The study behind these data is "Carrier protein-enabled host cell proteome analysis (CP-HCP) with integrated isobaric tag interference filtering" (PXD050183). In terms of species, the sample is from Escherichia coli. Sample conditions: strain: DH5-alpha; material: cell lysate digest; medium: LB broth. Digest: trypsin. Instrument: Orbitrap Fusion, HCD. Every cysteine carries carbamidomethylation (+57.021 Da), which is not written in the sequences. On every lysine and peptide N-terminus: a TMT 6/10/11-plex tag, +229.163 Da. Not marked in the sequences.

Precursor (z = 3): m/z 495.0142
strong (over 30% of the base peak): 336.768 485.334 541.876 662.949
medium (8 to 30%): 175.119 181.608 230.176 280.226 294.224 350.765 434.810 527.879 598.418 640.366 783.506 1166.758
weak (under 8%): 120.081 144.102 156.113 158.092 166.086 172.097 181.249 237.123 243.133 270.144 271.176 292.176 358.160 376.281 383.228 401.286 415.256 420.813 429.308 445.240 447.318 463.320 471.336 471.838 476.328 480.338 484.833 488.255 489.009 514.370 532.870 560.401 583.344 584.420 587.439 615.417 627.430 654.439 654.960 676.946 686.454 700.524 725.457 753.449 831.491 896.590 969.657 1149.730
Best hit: KLPATIILR
Estimated probability: 99%
PTMs: only the fixed ones
Chemical formula: C64[13C]8H129N15[15N]2O15
Calculated mass: 1482.0063 Da
Precursor mass error: +9.7 ppm
Bonds covered: 8 of 8
Source protein: DNA-directed RNA polymerase subunit beta (rpoB, P0A8V4)
Protein positions: 203-211
Protein's organism: Escherichia coli
Measured neutral mass: 1482.021 Da
Stretches of unproven order: none
Interpreted peaks: y1 175.119, y3 401.286, y4 514.370, y5 615.417, y6 686.454, y7 783.506, y8 896.590, b1 587.439, b1(2+) 294.224, b2 700.524, b2(2+) 350.765, b4(2+) 434.810, b5 969.657, b5(2+) 485.334, b6(2+) 541.876, b7(2+) 598.418, b8(2+) 654.960, y1-NH3 158.092, y2-NH3 271.176, b5-H2O(2+) 476.328, b6-H2O(2+) 532.870, prec-H2O(3+) 489.009